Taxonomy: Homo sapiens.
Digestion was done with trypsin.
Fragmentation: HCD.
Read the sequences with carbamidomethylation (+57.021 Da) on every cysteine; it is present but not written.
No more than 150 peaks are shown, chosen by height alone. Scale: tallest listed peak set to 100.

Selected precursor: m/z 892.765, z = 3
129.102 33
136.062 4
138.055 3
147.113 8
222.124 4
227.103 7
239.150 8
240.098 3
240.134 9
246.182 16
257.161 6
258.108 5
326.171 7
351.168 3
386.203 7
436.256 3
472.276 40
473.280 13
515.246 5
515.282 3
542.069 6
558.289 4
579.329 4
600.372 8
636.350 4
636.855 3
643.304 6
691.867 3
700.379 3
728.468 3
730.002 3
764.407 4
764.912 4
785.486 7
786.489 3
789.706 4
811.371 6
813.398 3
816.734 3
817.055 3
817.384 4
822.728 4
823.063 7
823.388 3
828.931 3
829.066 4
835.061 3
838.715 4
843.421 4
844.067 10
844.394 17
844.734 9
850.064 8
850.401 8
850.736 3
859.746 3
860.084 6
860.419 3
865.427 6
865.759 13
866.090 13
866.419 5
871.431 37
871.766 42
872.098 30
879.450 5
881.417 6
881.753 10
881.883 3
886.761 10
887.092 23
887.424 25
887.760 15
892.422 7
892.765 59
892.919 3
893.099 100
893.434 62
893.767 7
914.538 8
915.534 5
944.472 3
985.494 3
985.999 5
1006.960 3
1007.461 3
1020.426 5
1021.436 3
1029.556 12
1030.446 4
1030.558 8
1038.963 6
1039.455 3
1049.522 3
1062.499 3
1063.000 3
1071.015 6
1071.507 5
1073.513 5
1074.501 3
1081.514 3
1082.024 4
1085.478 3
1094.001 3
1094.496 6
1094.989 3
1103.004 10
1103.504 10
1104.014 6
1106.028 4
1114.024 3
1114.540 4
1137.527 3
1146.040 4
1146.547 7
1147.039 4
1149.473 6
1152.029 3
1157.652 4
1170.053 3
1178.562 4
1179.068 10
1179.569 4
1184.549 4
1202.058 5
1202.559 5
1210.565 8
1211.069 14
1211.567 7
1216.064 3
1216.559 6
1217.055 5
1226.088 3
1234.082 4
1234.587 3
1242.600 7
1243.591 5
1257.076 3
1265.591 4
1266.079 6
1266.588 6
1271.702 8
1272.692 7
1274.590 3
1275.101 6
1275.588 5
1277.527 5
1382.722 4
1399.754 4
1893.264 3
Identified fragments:
147.11 y1 +K
246.18 y2 +V
472.28 y4 +PE
600.37 y5 +K
728.47 y6 +K
785.49 y7 +G
914.54 y8 +E
1029.56 y9 +D
515.28 y9^2
1157.65 y10 +K
579.33 y10^2
1271.70 y11 +N
636.35 y11^2
1399.75 y12 +Q
700.38 y12^2
764.41 y13^2 +Q
828.93 y14^2 +E
879.45 y15^2 +T
1081.51 y18^2 +QM[Oxidation]E
1146.04 y19^2 +E
1210.57 y20^2 +E
1274.59 y21^2 +Q
850.06 y21^3
257.16 b2 +KQ
386.20 b3 +E
515.25 b4 +E
643.30 b5 +Q
1020.43 b8 +M[Oxidation]ET
1149.47 b9 +E
1277.53 b10 +Q
881.88 b14^2
1038.96 b17^2 +EGK
1103.00 b18^2 +K
1216.06 b20^2 +PE
1265.59 b21^2 +V
129.10 y1-H2O
1382.72 y12-NH3
691.87 y12-NH3^2
1049.52 y18-CH4SO^2
1137.53 y19-NH3^2
1178.56 y20-CH4SO^2
1202.06 y20-NH3^2
1242.60 y21-CH4SO^2
239.15 b2-H2O
240.13 b2-NH3
1085.48 b9-CH4SO
1030.45 b17-NH3^2
1094.00 b18-H2O^2
1094.50 b18-NH3^2
1257.08 b21-NH3^2
871.43 precursor-CH4SO^3
886.76 precursor-H2O^3
887.09 precursor-NH3^3
892.77 precursor^3
227.10 internal PE
240.10 internal QE-H2O
258.11 internal QE
326.17 internal PEV
473.28 y4 M+1
636.86 y11^2 M+1
764.91 y13^2 M+1
786.49 y7 M+1
850.40 y21^3 M+1
850.74 y21^3 M+2
871.77 precursor-CH4SO^3 M+1
872.10 precursor-CH4SO^3 M+2
887.42 precursor-NH3^3 M+1
887.76 precursor-NH3^3 M+2
893.10 precursor^3 M+1
893.43 precursor^3 M+2
893.77 precursor^3 M+3
915.53 y8 M+1
1021.44 b8 M+1
1030.56 y9 M+1
1082.02 y18^2 M+1
1094.99 b18-NH3^2 M+1
1103.50 b18^2 M+1
1104.01 b18^2 M+2
1146.55 y19^2 M+1
1147.04 y19^2 M+2
1179.07 y20-CH4SO^2 M+1
1179.57 y20-CH4SO^2 M+2
1202.56 y20-NH3^2 M+1
1211.07 y20^2 M+1
1211.57 y20^2 M+2
1216.56 b20^2 M+1
1217.06 b20^2 M+2
1275.10 y21^2 M+1
Top candidate: KQEEQM[Oxidation]ETEQQNKDEGKKPEVK
Assignment confidence: confident
Lower-ranked matches: n/a
Modifications: oxidation on M6
Intensity explained: 75%
Protein: PC4 and SFRS1-interacting protein (PSIP1, O75475)
Protein's organism: Homo sapiens
Neutral mass: 2675.273 Da